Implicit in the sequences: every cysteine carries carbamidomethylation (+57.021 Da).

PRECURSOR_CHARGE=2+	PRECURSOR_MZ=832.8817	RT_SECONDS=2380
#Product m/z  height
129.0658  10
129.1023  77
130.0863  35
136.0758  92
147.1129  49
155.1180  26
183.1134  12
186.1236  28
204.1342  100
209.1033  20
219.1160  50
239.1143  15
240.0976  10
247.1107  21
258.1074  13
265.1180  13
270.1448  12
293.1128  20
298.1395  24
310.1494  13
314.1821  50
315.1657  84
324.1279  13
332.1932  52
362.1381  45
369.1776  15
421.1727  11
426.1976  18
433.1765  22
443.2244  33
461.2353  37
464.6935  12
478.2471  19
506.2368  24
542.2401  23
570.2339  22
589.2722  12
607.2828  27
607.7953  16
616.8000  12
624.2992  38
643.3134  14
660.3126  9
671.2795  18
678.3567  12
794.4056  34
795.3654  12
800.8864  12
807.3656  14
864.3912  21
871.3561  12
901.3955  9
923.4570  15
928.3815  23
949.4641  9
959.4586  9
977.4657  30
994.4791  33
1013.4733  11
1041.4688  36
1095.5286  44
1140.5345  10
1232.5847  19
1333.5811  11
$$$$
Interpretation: M[+15.9949]VDAHTAEGLYEQGK - 0.99
Molecular formula: C70H109N19O26S | Monoisotopic mass: 1663.7512 Da | Explained intensity: 89% | Protein's organism: Treponema denticola | Precursor neutral mass: 1663.749 Da
Ions assigned: y1-H2O = 129.10, y1-NH3 = 130.09, immonium Y = 136.08, y1 = 147.11, b2-CH4SO = 183.11, y2-H2O = 186.12, y2 = 204.13, internal-AH = 209.10, a2 = 219.12, internal-HT = 239.11, internal-EQ-H2O = 240.10, b2 = 247.11, internal-EQ = 258.11, internal-YE-CO = 265.12, internal-YE = 293.11, b3-CH4SO = 298.14, internal-AHT = 310.15, y3-H2O = 314.18, y3-NH3 = 315.17, internal-DAH = 324.13, y3 = 332.19, b3 = 362.14, b4-CH4SO = 369.18, internal-YEQ = 421.17, b4 = 433.18, y4-H2O = 443.22, y4 = 461.24, b9^2+ = 464.69, b5-CH4SO = 506.24, a5 = 542.24, b5 = 570.23, b6-CH4SO = 607.28, y11-H2O^2+ = 607.80, y11^2+ = 616.80, y5 = 624.30, y12-H2O^2+ = 643.31, b6 = 671.28, y7 = 794.41, prec-CH4SO^2+ = 800.89, b8-CH4SO = 807.37, b8 = 871.36, y8 = 923.46, b9 = 928.38, y9-NH3 = 977.47, y9 = 994.48, a10 = 1013.47, b10 = 1041.47, y10 = 1095.53, b11-CH4SO = 1140.53, y11 = 1232.58, b12 = 1333.58

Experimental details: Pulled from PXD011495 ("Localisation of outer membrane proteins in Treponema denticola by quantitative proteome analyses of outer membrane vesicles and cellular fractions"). The origin of the sample is Treponema denticola ATCC 35405. Sample details: strain: ATCC 35405. Cleavage enzyme: trypsin. Instrument used: Q Exactive.